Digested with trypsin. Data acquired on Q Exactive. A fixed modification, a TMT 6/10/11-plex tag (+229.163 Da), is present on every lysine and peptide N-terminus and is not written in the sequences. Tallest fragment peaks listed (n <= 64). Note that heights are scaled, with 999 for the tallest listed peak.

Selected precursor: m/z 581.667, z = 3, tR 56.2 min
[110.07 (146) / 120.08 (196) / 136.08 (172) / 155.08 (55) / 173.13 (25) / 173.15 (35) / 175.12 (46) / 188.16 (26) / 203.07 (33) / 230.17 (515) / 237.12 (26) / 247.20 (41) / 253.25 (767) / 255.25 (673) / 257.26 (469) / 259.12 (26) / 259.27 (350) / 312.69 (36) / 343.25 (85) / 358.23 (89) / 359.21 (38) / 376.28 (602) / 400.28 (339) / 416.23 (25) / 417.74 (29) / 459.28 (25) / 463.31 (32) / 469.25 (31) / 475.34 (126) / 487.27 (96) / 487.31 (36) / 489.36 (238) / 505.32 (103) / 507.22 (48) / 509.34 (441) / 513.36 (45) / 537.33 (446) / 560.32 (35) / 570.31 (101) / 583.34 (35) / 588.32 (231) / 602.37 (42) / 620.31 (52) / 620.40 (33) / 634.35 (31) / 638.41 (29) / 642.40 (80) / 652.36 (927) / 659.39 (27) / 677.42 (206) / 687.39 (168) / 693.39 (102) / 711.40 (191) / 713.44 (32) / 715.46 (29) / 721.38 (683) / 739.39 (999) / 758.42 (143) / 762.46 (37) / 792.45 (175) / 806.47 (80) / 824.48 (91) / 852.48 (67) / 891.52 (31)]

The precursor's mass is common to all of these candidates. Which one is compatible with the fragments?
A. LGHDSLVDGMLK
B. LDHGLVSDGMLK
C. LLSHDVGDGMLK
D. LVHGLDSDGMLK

Option A. b and y ions matched to peaks: 12 for A, 7 for B, 6 for C and 6 for D.

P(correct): 99%
Peak identities:
Imm-H 110.07
int(DS) 203.07
tag ion 230.17
b1 343.25
y1 376.28
b2 400.28
b6-H2O^2 417.74
y2 489.36
a3 509.34
b3 537.33
y3 620.40
b4-H2O 634.35
b4 652.36
y4 677.42
a5 711.40
b5-H2O 721.38
b5 739.39
y5 792.45
a6 824.48
b6 852.48
y6 891.52